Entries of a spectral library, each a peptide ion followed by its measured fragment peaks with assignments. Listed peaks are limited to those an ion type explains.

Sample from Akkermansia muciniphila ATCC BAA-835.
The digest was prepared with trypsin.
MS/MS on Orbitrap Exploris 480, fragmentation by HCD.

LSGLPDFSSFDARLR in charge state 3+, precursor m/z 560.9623
120.0806 99 (imm(F))
173.1283 97 (a2)
175.1186 57 (y1)
183.1122 34 (b2-H2O)
185.0921 14 (int PD-CO)
201.1233 101 (b2)
213.0867 70 (int PD)
230.1496 21 (a3)
240.1340 228 (b3-H2O)
258.1444 135 (b3)
258.1753 42 (y4(2+))
288.2026 16 (y2)
343.2341 119 (a4)
360.1537 23 (int PDF)
371.2282 24 (b4)
432.7385 13 (y7(2+))
476.2569 25 (y8(2+))
498.3174 13 (y4-NH3)
515.3412 100 (y4)
540.7838 15 (y9-H2O(2+))
549.7877 317 (y9(2+))
607.3003 57 (y10(2+))
646.8221 32 (y11-H2O(2+))
647.3153 80 (y11-NH3(2+))
655.8273 999 (y11(2+))
712.3702 34 (y12(2+))
740.8799 290 (y13(2+))
760.4062 14 (y6-NH3)
775.3888 36 (y14-H2O(2+))
784.3962 334 (y14(2+))
847.4379 21 (y7-NH3)
864.4658 16 (y7)
934.4784 28 (y8-NH3)
951.5007 16 (y8)
1081.5485 17 (y9-NH3)
1196.5723 25 (y10-NH3)
Posterior probability: 0.99

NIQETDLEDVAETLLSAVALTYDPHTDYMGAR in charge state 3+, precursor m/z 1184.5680
101.0709 155 (imm(Q))
175.1188 55 (y1)
200.1392 660 (a2)
228.1341 265 (b2)
258.1084 221 (int QE)
303.1772 63 (y3)
339.1661 55 (b3-NH3)
356.1926 276 (b3)
359.1559 73 (int QET)
474.1831 88 (int QETD)
485.2351 189 (b4)
524.2374 169 (y9(2+))
569.2594 55 (b5-NH3)
586.2808 66 (b5)
597.2777 176 (y5)
684.2866 50 (b6-NH3)
701.3093 123 (b6)
712.3099 76 (y6)
713.8052 69 (y12(2+))
770.3481 56 (y13(2+))
797.3698 85 (b7-NH3)
805.8664 65 (y14(2+))
806.3679 89 (y14(2+) isotope)
813.3502 112 (y7)
926.4161 50 (b8-NH3)
934.4400 61 (y17(2+))
934.9380 89 (y17(2+) isotope)
1047.4675 999 (y9)
1162.5033 227 (y10)
1198.0809 80 (y22(2+))
1198.5803 208 (y22(2+) isotope)
1325.5586 185 (y11)
1539.6893 120 (y13)
1540.6925 135 (y13 isotope)
1610.7303 175 (y14)
1710.7959 74 (y31-NH3(2+))
Posterior probability: 0.99

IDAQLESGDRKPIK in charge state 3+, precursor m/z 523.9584
101.0707 73 (imm(Q))
129.1018 71 (y1-H2O)
130.0862 40 (y1-NH3)
147.1121 64 (y1)
159.0766 34 (int DA-CO)
187.0709 45 (int DA)
200.1030 112 (int AQ)
201.1232 184 (a2)
229.1180 279 (b2)
300.1552 17 (b3)
313.1866 25 (int AQL)
315.1290 113 (int DAQ)
357.2494 89 (y3)
428.2139 72 (b4)
450.7688 48 (y8(2+))
506.2804 41 (y9-H2O(2+))
515.2878 108 (y9(2+))
562.8237 53 (y10-H2O(2+))
563.3163 26 (y10-NH3(2+))
571.8289 301 (y10(2+))
626.8545 65 (y11-H2O(2+))
627.3472 144 (y11-NH3(2+))
635.8576 137 (y11(2+))
641.4476 78 (y5)
655.8406 19 (b12(2+))
662.3730 71 (y12-H2O(2+))
671.3773 735 (y12(2+))
719.8840 131 (y13-H2O(2+))
720.3829 179 (y13-NH3(2+))
728.8905 999 (y13(2+))
813.4929 57 (y7)
882.5158 19 (y8-H2O)
900.5264 191 (y8)
1011.5612 30 (y9-H2O)
1029.5690 149 (y9)
1124.6458 18 (y10-H2O)
1142.6493 135 (y10)
1310.6689 18 (b12)
Posterior probability: 0.99

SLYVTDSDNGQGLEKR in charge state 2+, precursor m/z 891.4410
136.0755 545 (imm(Y))
173.1283 209 (a2)
175.1188 136 (y1)
201.1232 301 (b2)
235.1439 135 (int YV-CO)
263.1389 91 (int YV)
303.2136 150 (y2)
346.1758 42 (b3-H2O)
364.1863 832 (b3)
432.2553 86 (y3)
435.2590 69 (a4)
463.2551 132 (b4)
479.2137 42 (int YVTD)
545.3400 24 (y4)
546.2914 33 (b5-H2O)
552.2752 81 (y10(2+))
564.3030 61 (b5)
602.3621 139 (y5)
609.7899 51 (y11(2+))
651.3057 41 (y12-H2O(2+))
651.8030 43 (y12-NH3(2+))
660.3129 279 (y12(2+))
679.3329 30 (b6)
700.8406 36 (y13-H2O(2+))
701.3360 39 (y13-NH3(2+))
709.8463 284 (y13(2+))
782.3717 68 (y14-H2O(2+))
787.4433 118 (y7)
791.3783 447 (y14(2+))
847.9182 36 (y15(2+))
881.3870 20 (b8)
882.4338 169 (precursor-H2O(2+))
884.4555 38 (y8-NH3)
901.4859 285 (y8)
999.4789 19 (y9-NH3)
1016.5117 149 (y9)
1085.5363 18 (y10-H2O)
1086.5164 43 (y10-NH3)
1103.5431 409 (y10)
1200.5687 29 (y11-H2O)
1201.5499 55 (y11-NH3)
1218.5702 416 (y11)
1301.5977 50 (y12-H2O)
1302.5975 116 (y12-NH3)
1319.6184 999 (y12)
1401.6705 27 (y13-NH3)
1418.6890 278 (y13)
1581.7474 72 (y14)
Posterior probability: 0.99